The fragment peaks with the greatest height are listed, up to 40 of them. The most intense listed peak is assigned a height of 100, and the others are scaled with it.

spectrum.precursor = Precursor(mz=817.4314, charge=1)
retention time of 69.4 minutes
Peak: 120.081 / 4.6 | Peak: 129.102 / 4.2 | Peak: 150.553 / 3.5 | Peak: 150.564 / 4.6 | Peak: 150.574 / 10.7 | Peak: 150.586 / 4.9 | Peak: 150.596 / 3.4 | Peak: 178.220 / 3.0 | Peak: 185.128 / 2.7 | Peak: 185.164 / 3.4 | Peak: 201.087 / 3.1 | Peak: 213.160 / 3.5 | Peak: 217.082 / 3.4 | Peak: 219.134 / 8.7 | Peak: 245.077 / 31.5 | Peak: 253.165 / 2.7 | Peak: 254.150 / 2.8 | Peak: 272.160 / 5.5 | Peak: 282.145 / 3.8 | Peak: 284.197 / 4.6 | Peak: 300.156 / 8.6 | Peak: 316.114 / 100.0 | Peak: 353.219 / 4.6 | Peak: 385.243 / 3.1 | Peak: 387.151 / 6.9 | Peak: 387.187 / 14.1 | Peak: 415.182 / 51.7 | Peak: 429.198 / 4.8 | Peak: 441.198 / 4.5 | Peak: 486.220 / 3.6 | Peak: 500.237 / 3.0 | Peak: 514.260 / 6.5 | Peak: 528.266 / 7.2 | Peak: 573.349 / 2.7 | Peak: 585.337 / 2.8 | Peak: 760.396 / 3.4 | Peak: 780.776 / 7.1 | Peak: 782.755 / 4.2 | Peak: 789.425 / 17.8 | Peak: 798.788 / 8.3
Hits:
* DEAVIASL [secure, 98%]
Molecular formula: C35H60N8O14
Calculated monoisotopic mass: 816.4229 Da
Organism: Homo sapiens
Order not fixed by the main ion series: D1-E2, S7-L8
Explained peaks:
Peak: 120.081 / 4.6 <?> | Peak: 129.102 / 4.2 <?> | Peak: 150.553 / 3.5 <?> | Peak: 150.564 / 4.6 <?> | Peak: 150.574 / 10.7 <?> | Peak: 150.586 / 4.9 <?> | Peak: 150.596 / 3.4 <?> | Peak: 178.220 / 3.0 <?> | Peak: 185.128 / 2.7 <int IA> | Peak: 185.164 / 3.4 <int VI-CO> | Peak: 201.087 / 3.1 <int EA> | Peak: 213.160 / 3.5 <int VI> | Peak: 217.082 / 3.4 <a2+> | Peak: 219.134 / 8.7 <y2+> | Peak: 245.077 / 31.5 <b2+> | Peak: 253.165 / 2.7 <?> | Peak: 254.150 / 2.8 <?> | Peak: 272.160 / 5.5 <y3-H2O+> | Peak: 282.145 / 3.8 <int EAV-H2O> | Peak: 284.197 / 4.6 <int AVI> | Peak: 300.156 / 8.6 <int EAV> | Peak: 316.114 / 100.0 <b3+> | Peak: 353.219 / 4.6 <?> | Peak: 385.243 / 3.1 <y4-H2O+> | Peak: 387.151 / 6.9 <?> | Peak: 387.187 / 14.1 <a4+> | Peak: 415.182 / 51.7 <b4+> | Peak: 429.198 / 4.8 <?> | Peak: 441.198 / 4.5 <?> | Peak: 486.220 / 3.6 <?> | Peak: 500.237 / 3.0 <?> | Peak: 514.260 / 6.5 <?> | Peak: 528.266 / 7.2 <b5+> | Peak: 573.349 / 2.7 <?> | Peak: 585.337 / 2.8 <?> | Peak: 760.396 / 3.4 <?> | Peak: 780.776 / 7.1 <?> | Peak: 782.755 / 4.2 <?> | Peak: 789.425 / 17.8 <?> | Peak: 798.788 / 8.3 <?>

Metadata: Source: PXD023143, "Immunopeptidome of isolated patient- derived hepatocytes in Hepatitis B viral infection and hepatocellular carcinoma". The material is from Homo sapiens. Conditions of this sample: extract: HLA-I bound peptides (immunoprecipitation). The peptides under study were measured in the absence of a protease digestion step. Recorded with HCD fragmentation (instrument: Orbitrap Fusion Lumos).